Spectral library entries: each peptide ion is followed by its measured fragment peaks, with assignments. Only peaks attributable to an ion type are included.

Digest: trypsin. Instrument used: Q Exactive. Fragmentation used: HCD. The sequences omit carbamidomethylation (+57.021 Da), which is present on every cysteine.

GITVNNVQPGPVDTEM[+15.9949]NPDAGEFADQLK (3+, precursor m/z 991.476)
120.081 10 imm(F)
129.102 14 y1-H2O
130.086 12 y1-NH3
143.118 10 a2
147.112 20 y1
155.081 10 internal PG
169.133 10 internal PV-CO
171.113 10 b2
185.091 17 internal PD-CO
197.129 9 internal PV
201.123 8 internal TV
213.086 19 internal PD
215.139 19 internal IT
229.093 21 internal NN
254.149 29 b3-H2O
260.196 20 y2
262.085 11 internal M[+15.9949]N
272.159 27 b3
284.125 10 internal PDA
312.153 9 internal PVD
315.130 8 internal ADQ
328.160 25 internal VNN
351.202 19 internal PGPV
353.216 17 b4-H2O
369.176 12 internal GPVD
370.245 8 y3-H2O
371.228 14 b4
388.254 21 y3
427.225 11 internal VNNV
466.229 45 internal PGPVD
503.282 35 y4
538.248 7 y10-H2O^2
567.277 10 internal PGPVDT
574.321 25 y5
582.288 22 b6-NH3
595.789 27 y11^2
680.377 8 b7-H2O
681.361 27 b7-NH3
698.380 17 b7
721.388 34 y6
808.425 12 b8-H2O
809.422 25 b8-NH3
826.438 14 b8
850.419 9 y7
907.452 48 y8
978.488 49 y9
1041.981 33 y20-CH4SO^2
1065.469 13 y20-NH3^2
1073.982 47 y20^2
1093.504 20 y10
1129.513 10 y21-NH3^2
1172.554 8 y11-H2O
1190.564 100 y11
1304.595 18 y12
1451.663 10 y13
Confidence: confident

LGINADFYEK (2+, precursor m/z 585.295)
120.081 18 imm(F)
129.102 22 y1-H2O
130.086 15 y1-NH3
136.075 11 imm(Y)
143.118 47 a2
147.112 32 y1
171.112 41 b2
186.087 29 internal NA
228.134 14 internal IN
258.145 32 y2-H2O
263.102 6 internal DF
265.116 5 internal YE-CO
276.155 30 y2
283.143 14 internal FY-CO
285.154 11 internal GIN
293.111 13 internal YE
299.169 6 internal INA
301.113 29 internal NAD
311.137 9 internal FY
334.140 8 internal ADF
356.191 7 internal GINA
426.162 7 internal DFY
439.217 42 y3
448.182 18 internal NADF
701.315 33 y5
772.351 41 y6
869.359 20 y7-NH3
886.389 100 y7
999.474 9 y8
1039.459 9 y9-NH3
1056.494 49 y9
Confidence: confident

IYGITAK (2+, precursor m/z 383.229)
129.102 22 y1-H2O
130.086 11 y1-NH3
136.075 100 imm(Y)
143.118 8 internal GI-CO
145.097 3 internal TA-CO
147.112 25 y1
171.113 8 internal GI
173.092 4 internal TA
197.128 3 internal IT-H2O
200.139 6 y2-H2O
215.138 3 internal IT
218.149 29 y2
221.091 6 internal YG
249.159 42 a2
254.149 16 internal GIT-H2O
272.160 16 internal GIT
277.154 4 b2
301.187 3 y3-H2O
306.183 2 a3
319.197 45 y3
334.176 5 b3
343.197 4 internal GITA
432.278 5 y4
435.223 6 internal YGIT
471.292 3 y5-H2O
489.302 52 y5
634.348 3 y6-H2O
652.366 44 y6
Confidence: confident

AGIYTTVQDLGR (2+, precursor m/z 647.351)
129.066 5 b2
136.076 79 imm(Y)
143.118 10 internal GI-CO
158.092 4 y1-NH3
171.113 5 internal GI
173.129 7 internal TV-CO
175.118 23 y1
201.123 6 internal TV
214.155 13 a3
215.114 6 y2-NH3
228.134 3 internal VQ
232.140 13 y2
237.123 10 internal YT-CO
242.149 50 b3
244.092 5 internal QD
247.106 7 internal YT-H2O
265.118 11 internal YT
345.224 45 y3
357.177 3 internal QDL
443.224 5 y4-NH3
460.251 21 y4
517.762 4 y9-H2O^2
570.299 4 y5-H2O
571.285 7 y5-NH3
588.313 34 y5
670.351 3 y6-NH3
687.377 39 y6
788.426 67 y7
871.462 5 y8-H2O
889.472 100 y8
1034.523 13 y9-H2O
1052.538 64 y9
Confidence: probable

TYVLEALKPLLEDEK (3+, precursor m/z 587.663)
129.102 33 y1-H2O
130.086 5 y1-NH3
136.076 15 imm(Y)
147.113 11 y1
183.149 4 internal PL-CO
185.164 11 internal VL-CO
201.086 3 internal EA
211.144 5 internal PL
213.159 12 internal VL
215.139 7 internal LE-CO
235.143 4 internal YV-CO
237.123 100 a2
242.186 7 internal LK
243.133 10 internal LE
258.145 12 y2-H2O
263.139 8 internal YV
265.117 29 b2
276.156 13 y2
314.170 16 internal LEA
342.201 7 internal VLE
364.187 5 b3
391.182 5 y3
413.239 7 internal VLEA
486.278 3 y8^2
520.224 3 y4
568.294 5 internal PLLED
578.335 4 y10^2
633.307 5 y5
642.857 5 y11^2
699.394 8 y12^2
748.931 10 y13^2
843.446 33 y7
971.542 9 y8
1084.615 4 y9
1155.663 4 y10
Confidence: confident